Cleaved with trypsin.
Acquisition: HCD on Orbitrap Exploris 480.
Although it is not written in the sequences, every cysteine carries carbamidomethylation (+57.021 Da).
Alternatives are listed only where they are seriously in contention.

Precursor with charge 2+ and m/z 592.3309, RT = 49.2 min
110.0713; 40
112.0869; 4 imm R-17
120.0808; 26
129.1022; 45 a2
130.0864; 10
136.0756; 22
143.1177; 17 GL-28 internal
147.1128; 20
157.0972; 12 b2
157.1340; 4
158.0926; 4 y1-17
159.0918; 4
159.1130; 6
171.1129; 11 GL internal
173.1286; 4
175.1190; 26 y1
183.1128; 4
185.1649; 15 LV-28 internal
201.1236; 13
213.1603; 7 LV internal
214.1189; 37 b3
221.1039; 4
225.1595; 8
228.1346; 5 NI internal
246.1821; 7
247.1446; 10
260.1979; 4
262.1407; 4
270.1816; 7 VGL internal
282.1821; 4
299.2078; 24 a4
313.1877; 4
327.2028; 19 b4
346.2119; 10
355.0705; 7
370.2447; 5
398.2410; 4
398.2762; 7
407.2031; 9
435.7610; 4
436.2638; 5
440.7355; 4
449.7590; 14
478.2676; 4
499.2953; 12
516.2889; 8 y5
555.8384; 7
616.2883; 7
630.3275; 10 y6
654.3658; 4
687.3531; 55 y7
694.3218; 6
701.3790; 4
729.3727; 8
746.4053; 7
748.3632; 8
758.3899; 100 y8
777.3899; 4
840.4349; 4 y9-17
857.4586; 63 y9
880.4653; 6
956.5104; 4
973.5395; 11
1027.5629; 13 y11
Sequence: GVGLVAGNGGNIR [99%]
Mods: none
Molecular formula: C49H86N18O16
Calculated mass: 1182.6469 Da
Precursor error: +0.3 ppm
Explained intensity: 58%
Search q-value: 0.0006
Precursor neutral mass: 1182.647 Da